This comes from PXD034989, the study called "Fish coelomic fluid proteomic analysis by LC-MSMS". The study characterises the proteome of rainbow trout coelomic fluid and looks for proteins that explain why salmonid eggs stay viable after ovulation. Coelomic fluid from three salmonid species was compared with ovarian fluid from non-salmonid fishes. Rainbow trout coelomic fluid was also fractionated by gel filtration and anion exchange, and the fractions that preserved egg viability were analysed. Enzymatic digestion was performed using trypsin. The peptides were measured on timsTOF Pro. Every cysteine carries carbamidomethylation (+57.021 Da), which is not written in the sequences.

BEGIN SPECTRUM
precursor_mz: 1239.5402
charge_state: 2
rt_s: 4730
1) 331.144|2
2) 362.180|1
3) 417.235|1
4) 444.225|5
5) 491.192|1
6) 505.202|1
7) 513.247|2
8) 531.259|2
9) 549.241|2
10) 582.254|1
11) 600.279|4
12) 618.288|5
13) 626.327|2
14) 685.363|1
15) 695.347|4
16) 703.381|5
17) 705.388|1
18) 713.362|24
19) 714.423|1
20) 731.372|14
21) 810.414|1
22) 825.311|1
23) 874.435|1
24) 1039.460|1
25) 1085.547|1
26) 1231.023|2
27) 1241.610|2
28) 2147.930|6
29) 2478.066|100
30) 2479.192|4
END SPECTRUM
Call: CAVISSIPAGFSSTFECDGMEGR
Confidence: good, 90%
Monoisotopic mass: 2477.0661 Da
Cleavages seen: 6 of 22
Protein match: Fucolectin-3-like (LOC113115883, A0A6P6R356)
Location: 270-292
Precursor neutral mass: 2477.066 Da
Stretches of unproven order: C1-V3, P8-D18, G19-R23
Peak identities:
- 331.14: b3
- 444.23: b4
- 513.25: b5-H2O
- 531.26: b5
- 549.24: y5
- 600.28: b6-H2O
- 618.29: b6
- 703.38: a7
- 713.36: b7-H2O
- 731.37: b7
- 810.41: b8-H2O
- 1085.55: b11-H2O
- 1231.02: parent-NH3^2+
- 2147.93: y20
- 2478.07: parent